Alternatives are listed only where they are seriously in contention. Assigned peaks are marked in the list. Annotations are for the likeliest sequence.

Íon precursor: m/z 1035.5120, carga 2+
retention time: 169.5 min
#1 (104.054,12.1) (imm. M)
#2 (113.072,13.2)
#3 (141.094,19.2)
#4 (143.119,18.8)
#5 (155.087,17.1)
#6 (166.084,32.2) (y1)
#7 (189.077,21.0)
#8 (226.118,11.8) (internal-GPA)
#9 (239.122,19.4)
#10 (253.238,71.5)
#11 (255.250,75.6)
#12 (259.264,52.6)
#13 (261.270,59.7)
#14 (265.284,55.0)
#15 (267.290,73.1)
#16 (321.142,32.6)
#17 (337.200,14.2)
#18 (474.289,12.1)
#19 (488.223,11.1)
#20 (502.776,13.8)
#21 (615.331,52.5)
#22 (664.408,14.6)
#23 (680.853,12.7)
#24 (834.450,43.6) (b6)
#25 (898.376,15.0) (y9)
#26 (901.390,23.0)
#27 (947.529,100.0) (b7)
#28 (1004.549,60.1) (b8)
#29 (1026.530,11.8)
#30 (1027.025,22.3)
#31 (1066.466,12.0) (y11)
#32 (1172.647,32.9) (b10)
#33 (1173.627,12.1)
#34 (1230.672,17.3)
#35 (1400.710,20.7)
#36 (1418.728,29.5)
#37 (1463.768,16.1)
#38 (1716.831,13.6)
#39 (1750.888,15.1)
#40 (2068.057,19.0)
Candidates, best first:
- [TMTpro]-GIGMGNLGPAGMGMEGIGF [fairly high]
Modifications: a TMTpro tag on the N-terminus
Chemical formula: C83[13C]7H145N21[15N]2O26S3
Matched intensity: 27%
Bonds covered: 5 of 18
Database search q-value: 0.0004

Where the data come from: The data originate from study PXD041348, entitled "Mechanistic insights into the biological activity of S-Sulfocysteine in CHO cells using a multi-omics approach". The origin of the sample is Cricetulus griseus. The digestion used trypsin. Acquisition instrument: timsTOF Pro.